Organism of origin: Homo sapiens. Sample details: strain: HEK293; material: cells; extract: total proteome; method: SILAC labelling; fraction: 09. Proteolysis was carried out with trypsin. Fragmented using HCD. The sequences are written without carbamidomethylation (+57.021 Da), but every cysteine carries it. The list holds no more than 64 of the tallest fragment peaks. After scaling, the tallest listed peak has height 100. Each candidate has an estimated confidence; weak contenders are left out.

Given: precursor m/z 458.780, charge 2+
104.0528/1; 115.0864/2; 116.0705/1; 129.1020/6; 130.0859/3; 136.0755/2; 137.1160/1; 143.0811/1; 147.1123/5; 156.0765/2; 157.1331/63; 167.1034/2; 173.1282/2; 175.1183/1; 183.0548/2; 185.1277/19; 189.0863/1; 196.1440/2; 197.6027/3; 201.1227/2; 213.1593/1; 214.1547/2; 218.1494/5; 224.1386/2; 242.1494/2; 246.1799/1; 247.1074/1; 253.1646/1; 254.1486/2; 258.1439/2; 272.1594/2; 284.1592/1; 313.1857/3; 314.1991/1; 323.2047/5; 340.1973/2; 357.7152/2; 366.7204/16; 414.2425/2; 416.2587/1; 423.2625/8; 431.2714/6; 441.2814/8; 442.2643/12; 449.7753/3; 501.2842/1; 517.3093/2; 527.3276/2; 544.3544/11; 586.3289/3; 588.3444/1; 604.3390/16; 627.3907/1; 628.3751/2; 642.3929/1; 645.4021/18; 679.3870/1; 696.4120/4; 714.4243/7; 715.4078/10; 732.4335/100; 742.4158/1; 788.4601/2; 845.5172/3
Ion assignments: y1-H2O+ 129.1020 | y1-NH3+ 130.0859 | y1+ 147.1123 | a2+ 157.1331 | internal LS-CO 173.1282 | b2+ 185.1277 | internal ST 189.0863 | internal LS 201.1227 | b3-H2O+ 254.1486 | y2-NH3+ 258.1439 | b3+ 272.1594 | b6-NH3++ 313.1857 | y5-H2O++ 314.1991 | y5++ 323.2047 | y6-H2O++ 357.7152 | y6++ 366.7204 | y3-NH3+ 414.2425 | y7++ 423.2625 | y3+ 431.2714 | parent-H2O++ 449.7753 | y4-NH3+ 527.3276 | y4+ 544.3544 | y5-H2O+ 627.3907 | y5-NH3+ 628.3751 | b6+ 642.3929 | y5+ 645.4021 | y6-H2O+ 714.4243 | y6-NH3+ 715.4078 | y6+ 732.4335 | y7+ 845.5172
Leading candidate: ALSTLRQK (0.99)
PTMs: none | Intensity explained: 77% | Backbone bonds with an ion: 7 of 7 | Observed mass: 915.545 Da